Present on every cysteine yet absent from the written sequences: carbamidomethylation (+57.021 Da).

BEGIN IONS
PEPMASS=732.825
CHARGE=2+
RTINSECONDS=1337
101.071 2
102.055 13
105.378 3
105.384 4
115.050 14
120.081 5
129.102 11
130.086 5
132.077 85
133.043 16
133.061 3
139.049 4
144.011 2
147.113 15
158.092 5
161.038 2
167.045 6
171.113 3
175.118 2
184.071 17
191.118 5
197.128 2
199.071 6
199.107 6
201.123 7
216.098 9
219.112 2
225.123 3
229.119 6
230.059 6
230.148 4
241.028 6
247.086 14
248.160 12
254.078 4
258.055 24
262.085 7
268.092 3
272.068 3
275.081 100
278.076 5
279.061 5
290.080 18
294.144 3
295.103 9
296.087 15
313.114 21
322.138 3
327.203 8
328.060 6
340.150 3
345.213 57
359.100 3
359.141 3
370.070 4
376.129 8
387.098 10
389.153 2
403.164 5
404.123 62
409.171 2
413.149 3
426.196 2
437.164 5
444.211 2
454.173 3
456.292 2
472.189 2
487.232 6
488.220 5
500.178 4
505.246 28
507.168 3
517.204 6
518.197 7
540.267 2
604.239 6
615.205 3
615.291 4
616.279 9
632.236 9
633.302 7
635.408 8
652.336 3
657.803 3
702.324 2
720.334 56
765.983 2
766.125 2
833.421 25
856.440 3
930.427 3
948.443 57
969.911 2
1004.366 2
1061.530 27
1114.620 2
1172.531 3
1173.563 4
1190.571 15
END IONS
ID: NCEIDISQCPTK
Chance of being right: 99%
Matched intensity: 68%
Cleavages seen: 10 of 11
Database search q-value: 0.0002
Observed mass: 1463.635 Da
Ions assigned:
101.071,imm. Q
102.055,imm. E
129.102,y1-H2O+
130.086,y1-NH3+
133.043,imm. C(cam)
147.113,y1+
171.113,internal PT-CO
199.107,internal PT
201.123,internal IS
216.098,internal SQ
229.119,internal ID
230.148,y2-H2O+
247.086,a2+
248.160,y2+
258.055,b2-NH3+
262.085,internal CE-CO
272.068,internal CE-H2O
275.081,b2+
290.080,internal CE
327.203,y3-H2O+
345.213,y3+
359.141,internal CPT
376.129,a3+
387.098,b3-NH3+
403.164,internal CEI
404.123,b3+
444.211,internal DISQ
487.232,y4-H2O+
488.220,y4-NH3+
500.178,b4-NH3+
505.246,y4+
517.204,b4+
604.239,a5+
615.205,b5-NH3+
615.291,y5-H2O+
616.279,y5-NH3+
632.236,b5+
633.302,y5+
702.324,y6-H2O+
720.334,y6+
833.421,y7+
930.427,y8-H2O+
948.443,y8+
1061.530,y9+
1190.571,y10+

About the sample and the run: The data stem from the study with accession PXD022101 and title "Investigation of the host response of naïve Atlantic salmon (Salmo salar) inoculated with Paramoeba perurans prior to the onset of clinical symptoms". Material from Salmo salar was analysed. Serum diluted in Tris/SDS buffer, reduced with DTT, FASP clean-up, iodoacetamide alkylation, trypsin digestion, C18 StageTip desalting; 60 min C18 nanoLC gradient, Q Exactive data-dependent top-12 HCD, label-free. The sample: material: blood serum. Proteolysis: trypsin. How were the spectra acquired? On Q Exactive, using HCD.